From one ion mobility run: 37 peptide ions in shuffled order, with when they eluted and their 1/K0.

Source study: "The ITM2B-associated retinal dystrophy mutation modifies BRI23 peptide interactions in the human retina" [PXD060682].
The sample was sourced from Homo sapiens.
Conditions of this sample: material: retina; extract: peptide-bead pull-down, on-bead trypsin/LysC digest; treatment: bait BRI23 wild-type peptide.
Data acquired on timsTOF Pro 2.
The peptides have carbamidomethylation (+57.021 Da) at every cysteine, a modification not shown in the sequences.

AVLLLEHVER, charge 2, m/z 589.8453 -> 1/K0 0.944, RT 25.5 min
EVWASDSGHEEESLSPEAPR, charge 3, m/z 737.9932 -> 1/K0 1.020, RT 20.0 min
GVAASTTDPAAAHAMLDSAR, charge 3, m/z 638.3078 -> 1/K0 0.944, RT 20.7 min
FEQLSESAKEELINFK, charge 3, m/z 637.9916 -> 1/K0 0.915, RT 31.6 min
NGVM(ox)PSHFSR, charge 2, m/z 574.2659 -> 1/K0 0.876, RT 8.4 min
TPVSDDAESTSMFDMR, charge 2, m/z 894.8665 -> 1/K0 1.099, RT 27.7 min
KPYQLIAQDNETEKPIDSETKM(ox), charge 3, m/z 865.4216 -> 1/K0 0.987, RT 20.5 min
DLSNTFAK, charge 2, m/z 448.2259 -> 1/K0 0.802, RT 15.6 min
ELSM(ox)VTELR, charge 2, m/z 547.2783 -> 1/K0 0.885, RT 27.1 min
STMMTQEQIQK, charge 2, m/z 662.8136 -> 1/K0 0.951, RT 12.4 min
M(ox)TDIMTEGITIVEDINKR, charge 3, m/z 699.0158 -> 1/K0 0.981, RT 42.3 min
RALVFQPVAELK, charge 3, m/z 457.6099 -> 1/K0 0.800, RT 29.4 min
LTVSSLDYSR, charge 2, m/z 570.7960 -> 1/K0 0.899, RT 21.5 min
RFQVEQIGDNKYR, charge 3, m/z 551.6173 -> 1/K0 0.858, RT 15.9 min
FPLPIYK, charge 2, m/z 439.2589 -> 1/K0 0.771, RT 32.9 min
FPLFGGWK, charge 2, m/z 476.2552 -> 1/K0 0.819, RT 38.2 min
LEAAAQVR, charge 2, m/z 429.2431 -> 1/K0 0.785, RT 8.8 min
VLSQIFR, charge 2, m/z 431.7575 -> 1/K0 0.803, RT 28.2 min
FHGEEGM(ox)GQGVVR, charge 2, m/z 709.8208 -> 1/K0 0.969, RT 12.8 min
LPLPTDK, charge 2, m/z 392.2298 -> 1/K0 0.749, RT 15.9 min
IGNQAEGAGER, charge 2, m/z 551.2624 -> 1/K0 0.836, RT 5.7 min
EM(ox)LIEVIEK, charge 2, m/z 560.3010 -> 1/K0 0.885, RT 33.6 min
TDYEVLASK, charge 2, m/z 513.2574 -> 1/K0 0.846, RT 16.7 min
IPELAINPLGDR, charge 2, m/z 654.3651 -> 1/K0 0.949, RT 34.6 min
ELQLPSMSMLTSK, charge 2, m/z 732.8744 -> 1/K0 1.026, RT 37.4 min
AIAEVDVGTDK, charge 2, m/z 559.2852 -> 1/K0 0.896, RT 14.6 min
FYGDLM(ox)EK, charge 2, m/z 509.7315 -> 1/K0 0.868, RT 22.6 min
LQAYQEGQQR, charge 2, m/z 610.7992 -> 1/K0 0.893, RT 8.5 min
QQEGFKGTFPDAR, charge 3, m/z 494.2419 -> 1/K0 0.840, RT 16.6 min
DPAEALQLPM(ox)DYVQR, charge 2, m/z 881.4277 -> 1/K0 1.101, RT 37.0 min
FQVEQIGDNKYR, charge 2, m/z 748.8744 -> 1/K0 1.059, RT 18.8 min
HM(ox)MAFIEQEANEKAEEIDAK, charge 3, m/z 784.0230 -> 1/K0 0.969, RT 30.6 min
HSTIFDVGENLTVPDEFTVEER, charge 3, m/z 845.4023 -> 1/K0 0.953, RT 37.9 min
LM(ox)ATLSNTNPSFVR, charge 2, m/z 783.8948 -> 1/K0 1.074, RT 24.1 min
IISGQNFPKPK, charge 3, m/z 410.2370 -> 1/K0 0.755, RT 14.4 min
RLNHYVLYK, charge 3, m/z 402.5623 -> 1/K0 0.763, RT 12.3 min
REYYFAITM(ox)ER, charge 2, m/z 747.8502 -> 1/K0 1.030, RT 24.5 min